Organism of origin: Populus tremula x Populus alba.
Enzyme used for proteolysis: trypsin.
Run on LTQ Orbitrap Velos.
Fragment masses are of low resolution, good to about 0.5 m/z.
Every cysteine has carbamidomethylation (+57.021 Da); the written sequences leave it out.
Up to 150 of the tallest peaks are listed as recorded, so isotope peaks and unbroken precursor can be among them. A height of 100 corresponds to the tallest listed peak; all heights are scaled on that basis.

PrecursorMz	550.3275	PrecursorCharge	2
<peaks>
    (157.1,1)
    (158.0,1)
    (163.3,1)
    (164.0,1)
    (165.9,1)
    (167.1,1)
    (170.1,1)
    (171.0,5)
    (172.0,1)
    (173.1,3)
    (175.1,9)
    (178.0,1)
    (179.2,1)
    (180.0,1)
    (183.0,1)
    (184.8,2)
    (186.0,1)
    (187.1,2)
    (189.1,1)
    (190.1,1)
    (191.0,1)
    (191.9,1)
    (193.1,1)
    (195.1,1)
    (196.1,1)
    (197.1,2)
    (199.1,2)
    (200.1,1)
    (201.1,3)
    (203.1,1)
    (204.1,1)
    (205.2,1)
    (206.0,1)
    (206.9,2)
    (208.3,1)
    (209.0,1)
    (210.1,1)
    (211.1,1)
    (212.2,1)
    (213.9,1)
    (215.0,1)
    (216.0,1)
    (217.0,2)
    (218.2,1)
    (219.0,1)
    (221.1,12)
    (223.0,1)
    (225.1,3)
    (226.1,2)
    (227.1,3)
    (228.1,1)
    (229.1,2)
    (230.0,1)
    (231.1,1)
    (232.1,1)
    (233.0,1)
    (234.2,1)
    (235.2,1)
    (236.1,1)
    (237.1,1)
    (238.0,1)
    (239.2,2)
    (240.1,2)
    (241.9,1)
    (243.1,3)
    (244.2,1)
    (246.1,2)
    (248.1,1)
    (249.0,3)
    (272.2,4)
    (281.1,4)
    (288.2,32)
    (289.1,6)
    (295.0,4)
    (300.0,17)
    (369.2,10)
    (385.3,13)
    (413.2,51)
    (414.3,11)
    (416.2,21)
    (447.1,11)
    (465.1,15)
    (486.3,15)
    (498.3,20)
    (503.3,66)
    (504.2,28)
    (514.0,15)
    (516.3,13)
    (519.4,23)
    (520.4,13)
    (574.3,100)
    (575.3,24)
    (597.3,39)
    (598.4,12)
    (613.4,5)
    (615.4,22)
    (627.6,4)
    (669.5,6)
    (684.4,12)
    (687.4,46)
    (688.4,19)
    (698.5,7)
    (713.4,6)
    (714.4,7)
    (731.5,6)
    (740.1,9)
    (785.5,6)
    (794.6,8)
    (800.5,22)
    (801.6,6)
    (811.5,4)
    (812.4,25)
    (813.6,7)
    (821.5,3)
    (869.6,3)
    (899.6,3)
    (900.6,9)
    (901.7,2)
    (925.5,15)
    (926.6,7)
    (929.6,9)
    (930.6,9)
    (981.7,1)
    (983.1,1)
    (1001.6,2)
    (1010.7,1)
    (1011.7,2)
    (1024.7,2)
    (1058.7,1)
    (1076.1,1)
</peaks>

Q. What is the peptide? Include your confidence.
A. AVELIASQLR
Reliability: 99%

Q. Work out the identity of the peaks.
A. y5 = 574.3; y4 = 503.3; b4 = 413.2; y6 = 687.4; b6 = 597.3; y2 = 288.2; y4 M+1 = 504.2; b8 = 812.4; y5 M+1 = 575.3; y7 = 800.5; y3 = 416.2; a5 = 498.3; y6 M+1 = 688.4; b3 = 300.0; y4-NH3 = 486.3; b9 = 925.5; a4 = 385.3; b6 M+1 = 598.4; b7 = 684.4; b4 M+1 = 414.3; y1 = 175.1; y8 = 929.6; b8 M+1 = 813.6; b9 M+1 = 926.6; y7 M+1 = 801.6; b2 = 171.0; a3 = 272.2

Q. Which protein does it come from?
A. Uncharacterized protein (POPTR_005G056100v4, A0ACC0SXX7, Populus trichocarpa), residues 290 to 299.

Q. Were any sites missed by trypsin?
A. None.